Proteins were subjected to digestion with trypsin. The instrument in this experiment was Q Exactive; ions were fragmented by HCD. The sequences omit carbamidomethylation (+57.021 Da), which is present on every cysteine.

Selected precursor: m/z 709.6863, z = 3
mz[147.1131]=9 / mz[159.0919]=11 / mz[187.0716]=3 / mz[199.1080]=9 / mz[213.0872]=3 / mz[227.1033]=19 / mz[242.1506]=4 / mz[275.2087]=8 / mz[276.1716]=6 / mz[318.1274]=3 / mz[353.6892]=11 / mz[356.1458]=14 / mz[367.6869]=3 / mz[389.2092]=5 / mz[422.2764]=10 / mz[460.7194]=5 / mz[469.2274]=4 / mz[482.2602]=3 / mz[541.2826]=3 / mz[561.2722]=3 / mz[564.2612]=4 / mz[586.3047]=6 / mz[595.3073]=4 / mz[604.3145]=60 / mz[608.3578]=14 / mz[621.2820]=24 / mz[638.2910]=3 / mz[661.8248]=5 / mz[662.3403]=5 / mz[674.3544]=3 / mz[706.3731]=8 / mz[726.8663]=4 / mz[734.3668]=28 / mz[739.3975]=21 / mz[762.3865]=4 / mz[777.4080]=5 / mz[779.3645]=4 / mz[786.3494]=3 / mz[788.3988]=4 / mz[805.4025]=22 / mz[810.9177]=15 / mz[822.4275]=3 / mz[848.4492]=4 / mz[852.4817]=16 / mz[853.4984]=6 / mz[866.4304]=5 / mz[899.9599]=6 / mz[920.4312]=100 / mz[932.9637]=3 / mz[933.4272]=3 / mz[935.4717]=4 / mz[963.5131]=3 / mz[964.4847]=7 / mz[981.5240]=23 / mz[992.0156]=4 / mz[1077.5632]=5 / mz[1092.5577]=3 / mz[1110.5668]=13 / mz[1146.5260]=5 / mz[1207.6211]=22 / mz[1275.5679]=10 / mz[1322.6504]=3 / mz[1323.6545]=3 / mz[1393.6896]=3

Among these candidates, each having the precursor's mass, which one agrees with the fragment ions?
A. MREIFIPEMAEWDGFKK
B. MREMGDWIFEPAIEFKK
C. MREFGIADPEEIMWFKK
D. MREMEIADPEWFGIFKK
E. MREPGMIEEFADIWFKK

Choice C (MREFGIADPEEIMWFKK).

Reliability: high, 99%
Peak identities: 920.4312: b8; 604.3145: y9++; 734.3668: b6; 621.2820: b5; 981.5240: y7; 1207.6211: y9; 805.4025: b7; 739.3975: y5; 227.1033: internal PE; 852.4817: y6; 356.1458: internal PEE; 608.3578: y4; 1110.5668: y8; 159.0919: imm(W); 1275.5679: b11; 422.2764: y3; 199.1080: internal PE-CO; 147.1131: y1; 706.3731: a6; 275.2087: y2; 276.1716: internal FK; 777.4080: a7; 460.7194: b8++; 661.8248: y10++; 1146.5260: b10; 469.2274: internal PEEI; 242.1506: internal GIA; 564.2612: b4; 595.3073: y9-H2O++; 367.6869: b6++; 786.3494: internal PEEIMW; 638.2910: b11++; 482.2602: y7-H2O++; 1323.6545: y10 M+1; 318.1274: internal MW; 1092.5577: y8-H2O; 1322.6504: y10; 963.5131: y7-H2O; 187.0716: internal AD; 213.0872: internal DP; 1393.6896: y11